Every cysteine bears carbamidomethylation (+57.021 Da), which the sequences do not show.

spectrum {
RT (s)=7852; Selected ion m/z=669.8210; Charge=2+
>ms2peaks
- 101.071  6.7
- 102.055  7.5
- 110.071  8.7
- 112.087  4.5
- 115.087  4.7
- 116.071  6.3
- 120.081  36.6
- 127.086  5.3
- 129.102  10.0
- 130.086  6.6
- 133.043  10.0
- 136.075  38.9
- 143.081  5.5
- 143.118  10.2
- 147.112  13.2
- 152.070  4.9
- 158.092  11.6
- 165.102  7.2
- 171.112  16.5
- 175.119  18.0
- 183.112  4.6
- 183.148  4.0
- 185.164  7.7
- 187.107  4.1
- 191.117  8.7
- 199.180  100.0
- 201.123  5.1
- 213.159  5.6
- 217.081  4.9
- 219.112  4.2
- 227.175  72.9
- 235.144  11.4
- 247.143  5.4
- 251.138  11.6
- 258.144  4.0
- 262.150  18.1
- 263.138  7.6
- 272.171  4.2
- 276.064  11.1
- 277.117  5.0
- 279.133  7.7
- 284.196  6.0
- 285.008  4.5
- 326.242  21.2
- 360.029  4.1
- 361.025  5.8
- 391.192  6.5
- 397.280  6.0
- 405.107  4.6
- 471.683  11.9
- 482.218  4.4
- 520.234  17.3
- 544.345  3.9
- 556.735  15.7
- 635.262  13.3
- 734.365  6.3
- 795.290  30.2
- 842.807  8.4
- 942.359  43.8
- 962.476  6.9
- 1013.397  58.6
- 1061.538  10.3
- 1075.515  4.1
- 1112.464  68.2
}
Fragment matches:
175.119 y1
262.150 y2
391.192 y3
520.234 y4
635.262 y5
795.290 y6
942.359 y7
471.683 y7(2+)
1013.397 y8
1112.464 y9
556.735 y9(2+)
227.175 b2
326.242 b3
397.280 b4
544.345 b5
158.092 y1-NH3
199.180 a2
143.118 int VA-CO
171.112 int VA
185.164 int IV-CO
191.117 int AF-CO
213.159 int IV
217.081 int ES
219.112 int AF
276.064 int CD
284.196 int IVA
405.107 int CDE
102.055 imm(E)
112.087 imm(R-NH3)
120.081 imm(F)
133.043 imm(C(cam))
ID: LIVAFCDEESR (confident)
Molecular formula: C57H91N15O20S; Precursor error: -0.8 ppm; Share of listed intensity explained: 73%; Bond coverage: 9 of 10; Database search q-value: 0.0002; Protein: Calsequestrin (bma-csq-1, A0A0H5SQK7); Organism: Brugia malayi; Precursor neutral mass: 1337.627 Da; Residues the ladder does not order: none

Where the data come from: Sample: Brugia malayi. Conditions of this sample: material: whole worms; time: adult male; treatment: PNGase F deglycosylation in 18O water; extract: total tryptic peptides (no enrichment). The peptides result from digestion with trypsin. Recorded on Q Exactive.